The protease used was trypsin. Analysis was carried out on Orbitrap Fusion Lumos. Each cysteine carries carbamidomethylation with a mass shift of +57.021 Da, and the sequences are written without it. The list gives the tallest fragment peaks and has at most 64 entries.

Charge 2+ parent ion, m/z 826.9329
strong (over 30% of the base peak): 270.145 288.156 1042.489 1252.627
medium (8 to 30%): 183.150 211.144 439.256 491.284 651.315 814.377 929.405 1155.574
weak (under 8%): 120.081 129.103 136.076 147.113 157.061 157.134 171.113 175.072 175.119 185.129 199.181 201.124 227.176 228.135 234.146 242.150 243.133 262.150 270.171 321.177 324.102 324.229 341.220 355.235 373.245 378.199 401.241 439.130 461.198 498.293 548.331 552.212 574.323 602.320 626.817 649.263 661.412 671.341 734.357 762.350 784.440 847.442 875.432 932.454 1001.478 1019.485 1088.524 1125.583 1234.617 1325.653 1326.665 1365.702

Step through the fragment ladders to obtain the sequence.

The precursor sits at m/z 826.9329 with charge 2+, so the neutral mass is 1651.851 Da.

y ladder as read from the C-terminus, with water plus a proton (19.018) as the base:
y1 147.113: +128.095 = K
y2 234.146: +87.033 = S
y3 321.177: +87.031 = S
y4 378.199: +57.022 = G
y5 491.284: +113.085 = L/I
y6 651.315: +160.031 = C(+57.02)
y7 814.377: +163.062 = Y
y8 929.405: +115.028 = D
y9 1042.489: +113.084 = L/I
y10 1155.574: +113.085 = L/I
y11 1252.627: +97.053 = P
y12 1365.702: +113.075 = L/I
From: last y ion; to: whole peptide (MH+); difference: 287.16 = a mass that would fit M + R

b series read N-terminus first; origin at a proton (1.007):
b2 175.072: +174.065 = perhaps S + S
b3 288.156: +113.084 = L/I
b4 401.241: +113.085 = L/I
b5 498.293: +97.052 = P

From these steps alone: [174.065 Da]LLPLLDYCLGSSK. L = Leu or Ile.

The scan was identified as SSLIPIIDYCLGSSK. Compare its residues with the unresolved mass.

SS accounts for the 174.065 gap (calc. 174.064).
Peptide mass: 1651.849 Da (calculated).

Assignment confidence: 0.99
Annotation:
ion	m/z
y1-H2O+	129.103
imm. Y	136.076
y1+	147.113
b2-H2O+	157.061
internal-LG	171.113
b2+	175.072
internal-IP-CO	183.150
internal-LI-CO	199.181
internal-SL	201.124
internal-IP	211.144
internal-LI	227.176
y2+	234.146
b3-H2O+	270.145
b3+	288.156
y3+	321.177
internal-YC	324.102
internal-LIP	324.229
a4+	373.245
y4+	378.199
b4+	401.241
internal-DYC	439.130
internal-PIID	439.256
y5+	491.284
b5+	498.293
internal-IDYC	552.212
internal-PIIDY	602.320
y11++	626.817
y6+	651.315
internal-PIIDYC	762.350
y7+	814.377
y8+	929.405
y9+	1042.489
y10+	1155.574
y11-H2O+	1234.617
y11+	1252.627
y12+	1365.702